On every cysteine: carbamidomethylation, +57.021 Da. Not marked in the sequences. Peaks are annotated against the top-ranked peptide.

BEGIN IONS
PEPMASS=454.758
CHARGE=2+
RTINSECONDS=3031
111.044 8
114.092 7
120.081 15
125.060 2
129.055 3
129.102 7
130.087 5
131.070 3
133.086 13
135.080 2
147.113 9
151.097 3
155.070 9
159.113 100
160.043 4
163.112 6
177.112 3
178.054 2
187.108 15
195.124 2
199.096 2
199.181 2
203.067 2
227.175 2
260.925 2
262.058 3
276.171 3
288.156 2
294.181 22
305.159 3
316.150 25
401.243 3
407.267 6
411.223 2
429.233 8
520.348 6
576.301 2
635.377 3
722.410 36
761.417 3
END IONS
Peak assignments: {"y1": 147.113, "y2": 294.181, "y3": 407.267, "y4": 520.348, "y5": 635.377, "y6": 722.410, "b2": 187.108, "y1-H2O": 129.102, "y1-NH3": 130.087, "y2-H2O": 276.171, "a2": 159.113, "int. LL-CO": 199.181, "int. SD": 203.067, "int. LL": 227.175, "int. SDL": 316.150, "int. SDLL": 429.233, "Imm-F": 120.081}
Hits:
* SVSDLLFK 0.99
Share of listed intensity explained: 75% | Bonds covered: 6 of 7 | Measured neutral mass: 907.501 Da | Order not fixed by the main ion series: S1-V2

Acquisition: Protease for the digest: trypsin. The fragmentation method was HCD, and the measurements were made on Q Exactive.